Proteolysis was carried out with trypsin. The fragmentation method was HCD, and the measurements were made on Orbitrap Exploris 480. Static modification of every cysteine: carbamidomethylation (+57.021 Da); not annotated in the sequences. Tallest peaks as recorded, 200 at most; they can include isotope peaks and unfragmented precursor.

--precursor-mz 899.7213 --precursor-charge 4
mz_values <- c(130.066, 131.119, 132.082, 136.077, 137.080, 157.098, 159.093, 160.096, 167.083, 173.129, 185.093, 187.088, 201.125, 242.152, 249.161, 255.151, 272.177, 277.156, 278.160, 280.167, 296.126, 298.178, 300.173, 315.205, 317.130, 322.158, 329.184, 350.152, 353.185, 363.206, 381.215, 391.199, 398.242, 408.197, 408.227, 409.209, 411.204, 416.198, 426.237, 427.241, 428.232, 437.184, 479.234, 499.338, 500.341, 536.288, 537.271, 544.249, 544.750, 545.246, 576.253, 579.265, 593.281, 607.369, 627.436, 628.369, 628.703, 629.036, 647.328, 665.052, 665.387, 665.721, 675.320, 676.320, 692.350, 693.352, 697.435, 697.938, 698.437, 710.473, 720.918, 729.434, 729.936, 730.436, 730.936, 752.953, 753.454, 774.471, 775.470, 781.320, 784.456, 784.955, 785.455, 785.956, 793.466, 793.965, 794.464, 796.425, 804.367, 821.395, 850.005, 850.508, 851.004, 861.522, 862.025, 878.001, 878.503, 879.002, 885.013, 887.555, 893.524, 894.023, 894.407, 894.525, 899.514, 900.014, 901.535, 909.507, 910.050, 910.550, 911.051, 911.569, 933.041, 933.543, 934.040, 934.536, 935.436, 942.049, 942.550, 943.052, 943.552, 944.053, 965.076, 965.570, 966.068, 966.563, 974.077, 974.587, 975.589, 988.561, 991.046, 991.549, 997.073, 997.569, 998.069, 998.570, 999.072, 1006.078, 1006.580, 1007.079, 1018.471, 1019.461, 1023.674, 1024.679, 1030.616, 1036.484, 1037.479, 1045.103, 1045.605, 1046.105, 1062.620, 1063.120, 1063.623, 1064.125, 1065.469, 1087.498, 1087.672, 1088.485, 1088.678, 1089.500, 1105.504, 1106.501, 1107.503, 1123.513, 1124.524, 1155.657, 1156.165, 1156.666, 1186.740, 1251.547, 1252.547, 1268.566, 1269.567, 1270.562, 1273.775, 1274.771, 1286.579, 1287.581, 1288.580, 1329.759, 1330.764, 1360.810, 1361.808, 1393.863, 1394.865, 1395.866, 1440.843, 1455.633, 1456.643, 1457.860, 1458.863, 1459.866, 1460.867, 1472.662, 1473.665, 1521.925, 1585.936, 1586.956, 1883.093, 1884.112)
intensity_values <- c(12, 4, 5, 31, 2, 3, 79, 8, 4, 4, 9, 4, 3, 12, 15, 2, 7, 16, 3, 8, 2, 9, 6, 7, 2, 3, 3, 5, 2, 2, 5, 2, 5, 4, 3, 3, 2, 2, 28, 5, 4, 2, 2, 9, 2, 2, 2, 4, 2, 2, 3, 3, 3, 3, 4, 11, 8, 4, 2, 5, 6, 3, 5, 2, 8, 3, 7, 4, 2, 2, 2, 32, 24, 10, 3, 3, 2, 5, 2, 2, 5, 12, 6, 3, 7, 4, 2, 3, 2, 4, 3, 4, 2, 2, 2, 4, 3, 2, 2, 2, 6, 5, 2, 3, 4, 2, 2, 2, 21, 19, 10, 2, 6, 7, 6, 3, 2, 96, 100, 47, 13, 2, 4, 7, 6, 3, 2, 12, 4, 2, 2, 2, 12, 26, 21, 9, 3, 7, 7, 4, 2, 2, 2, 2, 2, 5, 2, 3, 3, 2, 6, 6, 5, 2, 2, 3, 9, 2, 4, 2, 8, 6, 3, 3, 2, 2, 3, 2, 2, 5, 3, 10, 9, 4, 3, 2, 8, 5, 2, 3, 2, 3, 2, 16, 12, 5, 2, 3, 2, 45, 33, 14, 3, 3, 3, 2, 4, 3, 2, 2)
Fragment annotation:
m/z 136.077: Y immonium
m/z 137.080: Y immonium iso1
m/z 157.098: internal PS-CO
m/z 159.093: W immonium
m/z 160.096: W immonium iso1
m/z 167.083: internal PS-H2O
m/z 173.129: internal SL-CO
m/z 185.093: internal PS
m/z 201.125: internal SL
m/z 242.152: internal LQ
m/z 249.161: a2
m/z 272.177: internal WL-CO
m/z 277.156: b2
m/z 278.160: b2 iso1
m/z 280.167: internal PSL-H2O
m/z 298.178: internal PSL
m/z 300.173: internal WL
m/z 317.130: internal MAN
m/z 322.158: internal YW-CO
m/z 329.184: internal SLQ
m/z 350.152: internal YW
m/z 408.197: b3
m/z 416.198: internal MANV
m/z 426.237: internal LQPS
m/z 427.241: internal LQPS iso1
m/z 428.232: internal WLQ
m/z 437.184: internal SYW
m/z 479.234: b4
m/z 499.338: y4
m/z 500.341: y4 iso1
m/z 576.253: b5-NH3
m/z 593.281: b5
m/z 627.436: y5
m/z 628.369: y17^3
m/z 628.703: y17^3 iso1
m/z 629.036: y17^3 iso2
m/z 675.320: b6-NH3
m/z 676.320: b6-NH3 iso1
m/z 692.350: b6
m/z 693.352: b6 iso1
m/z 697.435: y13-CH4SO^2
m/z 697.938: y13-CH4SO^2 iso1
m/z 698.437: y13-CH4SO^2 iso2
m/z 710.473: y6-CH4SO
m/z 720.918: y13-NH3^2
m/z 729.434: y13^2
m/z 729.936: y13^2 iso1
m/z 730.436: y13^2 iso2
m/z 730.936: y13^2 iso3
m/z 774.471: y6
m/z 775.470: y6 iso1
m/z 784.456: y14-H2O^2
m/z 784.955: y14-NH3^2
m/z 785.455: y14-NH3^2 iso1
m/z 785.956: y14-NH3^2 iso2
m/z 793.466: y14^2
m/z 793.965: y14^2 iso1
m/z 794.464: y14^2 iso2
m/z 804.367: b7-NH3
m/z 821.395: b7
m/z 850.005: y15^2
m/z 850.508: y15^2 iso1
m/z 851.004: y15^2 iso2
m/z 861.522: y16-CH4SO^2
m/z 862.025: y16-CH4SO^2 iso1
m/z 885.013: y16-NH3^2
m/z 887.555: y7
m/z 893.524: y16^2
m/z 894.023: y16^2 iso1
m/z 894.525: y16^2 iso2
m/z 910.050: y17-CH4SO^2
m/z 910.550: y17-CH4SO^2 iso1
m/z 911.051: y17-CH4SO^2 iso2
m/z 933.041: y17-H2O^2
m/z 933.543: y17-H2O^2 iso1
m/z 934.040: y17-H2O^2 iso2
m/z 934.536: y17-H2O^2 iso3
m/z 935.436: b8
m/z 942.049: y17^2
m/z 942.550: y17^2 iso1
m/z 943.052: y17^2 iso2
m/z 943.552: y17^2 iso3
m/z 974.077: y18-CH4SO^2
m/z 974.587: y8
m/z 975.589: y8 iso1
m/z 997.073: y18-H2O^2
m/z 997.569: y18-NH3^2
m/z 998.069: y18-NH3^2 iso1
m/z 998.570: y18-NH3^2 iso2
m/z 999.072: y18-NH3^2 iso3
m/z 1006.078: y18^2
m/z 1006.580: y18^2 iso1
m/z 1007.079: y18^2 iso2
m/z 1018.471: b9-H2O
m/z 1019.461: b9-NH3
m/z 1023.674: y9-CH4SO
m/z 1024.679: y9-CH4SO iso1
m/z 1030.616: y19-CH4SO^2
m/z 1036.484: b9
m/z 1037.479: b9 iso1
m/z 1062.620: y19^2
m/z 1063.120: y19^2 iso1
m/z 1063.623: y19^2 iso2
m/z 1064.125: y19^2 iso3
m/z 1087.672: y9
m/z 1088.678: y9 iso1
m/z 1105.504: b10-H2O
m/z 1106.501: b10-H2O iso1
m/z 1107.503: b10-H2O iso2
m/z 1123.513: b10
m/z 1124.524: b10 iso1
m/z 1155.657: y20^2
m/z 1156.165: y20^2 iso1
m/z 1156.666: y20^2 iso2
m/z 1186.740: y10
m/z 1268.566: b11-H2O
m/z 1269.567: b11-H2O iso1
m/z 1270.562: b11-H2O iso2
m/z 1273.775: y11
m/z 1274.771: y11 iso1
m/z 1286.579: b11
m/z 1287.581: b11 iso1
m/z 1288.580: b11 iso2
m/z 1360.810: y12
m/z 1361.808: y12 iso1
m/z 1393.863: y13-CH4SO
m/z 1394.865: y13-CH4SO iso1
m/z 1395.866: y13-CH4SO iso2
m/z 1440.843: y13-NH3
m/z 1455.633: b12-NH3
m/z 1456.643: b12-NH3 iso1
m/z 1457.860: y13
m/z 1458.863: y13 iso1
m/z 1459.866: y13 iso2
m/z 1460.867: y13 iso3
m/z 1472.662: b12
m/z 1473.665: b12 iso1
m/z 1521.925: y14-CH4SO
m/z 1883.093: y17
m/z 1884.112: y17 iso1
Putative peptide: IYMANVENTSYWLQPSLQPSSVISIM[+15.9949]KPVRK
Assignment confidence: 0.99
Also possible: none in contention
Chemical formula: C162H259N41O47S2
Calculated monoisotopic mass: 3594.8578 Da
Share of listed intensity explained: 87%
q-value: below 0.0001